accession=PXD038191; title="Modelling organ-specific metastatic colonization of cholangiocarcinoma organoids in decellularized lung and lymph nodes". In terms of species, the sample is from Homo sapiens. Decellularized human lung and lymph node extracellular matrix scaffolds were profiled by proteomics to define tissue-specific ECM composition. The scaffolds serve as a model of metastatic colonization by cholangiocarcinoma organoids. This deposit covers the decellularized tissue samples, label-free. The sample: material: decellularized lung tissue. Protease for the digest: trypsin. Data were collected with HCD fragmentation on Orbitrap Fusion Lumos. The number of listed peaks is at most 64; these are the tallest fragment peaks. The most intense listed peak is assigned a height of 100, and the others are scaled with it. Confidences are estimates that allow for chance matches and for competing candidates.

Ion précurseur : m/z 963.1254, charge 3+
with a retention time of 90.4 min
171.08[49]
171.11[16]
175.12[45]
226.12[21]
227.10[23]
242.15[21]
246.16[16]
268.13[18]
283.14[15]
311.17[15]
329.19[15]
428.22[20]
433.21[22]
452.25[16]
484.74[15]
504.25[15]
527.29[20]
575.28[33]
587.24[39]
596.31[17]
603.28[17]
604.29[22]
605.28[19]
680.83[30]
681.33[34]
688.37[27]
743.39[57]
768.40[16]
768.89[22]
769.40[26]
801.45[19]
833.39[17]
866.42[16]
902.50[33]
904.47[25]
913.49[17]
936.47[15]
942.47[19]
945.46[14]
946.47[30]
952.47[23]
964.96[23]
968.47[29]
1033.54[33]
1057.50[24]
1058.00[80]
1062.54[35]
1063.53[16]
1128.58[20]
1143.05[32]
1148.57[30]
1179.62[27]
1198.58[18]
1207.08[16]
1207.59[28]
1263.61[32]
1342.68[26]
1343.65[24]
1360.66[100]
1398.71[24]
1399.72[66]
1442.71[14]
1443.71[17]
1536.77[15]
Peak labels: 175.12 = y1, 246.16 = y2, 504.25 = y4, 575.28 = y5, 688.37 = y6, 801.45 = y7, 902.50 = y8, 1033.54 = y9, 1148.57 = y10, 1263.61 = y11, 1360.66 = y12, 680.83 = y12²⁺, 171.11 = b2, 242.15 = b3, 1343.65 = y12-NH3, 596.31 = b7-NH3, 587.24 = internal-PESTGD, 681.33 = y12²⁺ isotope
Proposed peptide: VAAANVSVTQPESTGDPN(+0.98)N(+0.98)MTLLAEEAR [0.85]
Calculated mass: 2886.3553 Da; Intensity explained: 33%; Species: Homo sapiens